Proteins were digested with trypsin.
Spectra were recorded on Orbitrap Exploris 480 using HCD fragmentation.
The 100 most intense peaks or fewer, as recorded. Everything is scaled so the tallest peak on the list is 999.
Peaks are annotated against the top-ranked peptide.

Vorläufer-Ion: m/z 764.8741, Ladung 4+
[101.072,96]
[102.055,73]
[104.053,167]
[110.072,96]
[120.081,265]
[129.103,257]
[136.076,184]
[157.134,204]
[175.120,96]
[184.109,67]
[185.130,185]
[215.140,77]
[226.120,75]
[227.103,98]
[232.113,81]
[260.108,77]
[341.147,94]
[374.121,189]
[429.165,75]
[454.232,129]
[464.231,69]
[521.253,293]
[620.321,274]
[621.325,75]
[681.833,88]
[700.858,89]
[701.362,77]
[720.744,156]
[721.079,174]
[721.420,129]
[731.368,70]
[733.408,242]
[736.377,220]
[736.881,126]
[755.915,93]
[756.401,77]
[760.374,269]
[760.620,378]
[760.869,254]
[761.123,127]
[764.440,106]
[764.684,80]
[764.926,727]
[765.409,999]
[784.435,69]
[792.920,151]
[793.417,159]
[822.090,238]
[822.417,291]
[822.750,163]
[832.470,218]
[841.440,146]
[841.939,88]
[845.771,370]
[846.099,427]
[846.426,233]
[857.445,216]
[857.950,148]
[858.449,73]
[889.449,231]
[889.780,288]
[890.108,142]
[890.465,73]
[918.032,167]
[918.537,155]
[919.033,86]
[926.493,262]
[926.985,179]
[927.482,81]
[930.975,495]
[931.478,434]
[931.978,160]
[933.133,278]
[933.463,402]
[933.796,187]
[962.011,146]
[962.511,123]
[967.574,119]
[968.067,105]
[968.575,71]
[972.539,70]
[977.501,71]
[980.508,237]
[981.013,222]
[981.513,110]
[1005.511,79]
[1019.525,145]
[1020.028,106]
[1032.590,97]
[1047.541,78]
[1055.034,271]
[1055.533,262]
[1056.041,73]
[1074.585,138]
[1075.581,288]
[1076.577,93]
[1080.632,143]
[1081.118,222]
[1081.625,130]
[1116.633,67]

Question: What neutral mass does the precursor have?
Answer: 3055.467 Da; that is (m/z − 1.00728) times 4.

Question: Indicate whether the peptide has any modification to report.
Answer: The answer is no.

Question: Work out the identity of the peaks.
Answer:
101.07 a1
102.06 E immonium
104.05 M immonium
110.07 H immonium
120.08 F immonium
175.12 y1
232.11 a2
260.11 b2
374.12 b3-NH3
700.86 y11++
701.36 y11++ 13C
736.38 y12++
736.88 y12++ 13C
760.37 parent-H2O++++
760.62 parent-NH3++++
760.87 parent-NH3++++ 13C
761.12 parent-NH3++++ 13C2
792.92 y13++
793.42 y13++ 13C
822.09 y21+++
822.42 y21+++ 13C
822.75 y21+++ 13C2
845.77 y22+++
846.10 y22+++ 13C
857.45 y14++
857.95 y14++ 13C
858.45 y14++ 13C2
889.45 y23+++
889.78 y23+++ 13C
890.11 y23+++ 13C2
930.98 y15++
931.48 y15++ 13C
931.98 y15++ 13C2
933.13 y24+++
933.46 y24+++ 13C
933.80 y24+++ 13C2
980.51 y16++
981.01 y16++ 13C
981.51 y16++ 13C2

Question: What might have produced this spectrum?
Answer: QMMMAGGFDKVFEIAQIFRAEEHNTR 99%

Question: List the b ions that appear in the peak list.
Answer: b2.

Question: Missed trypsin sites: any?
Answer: 2 skipped, after K10 and R19.

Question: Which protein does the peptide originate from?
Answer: Aspartate--tRNA(Asp/Asn) ligase (aspS, Q6LWU0, Methanococcus maripaludis), residues 202 to 227.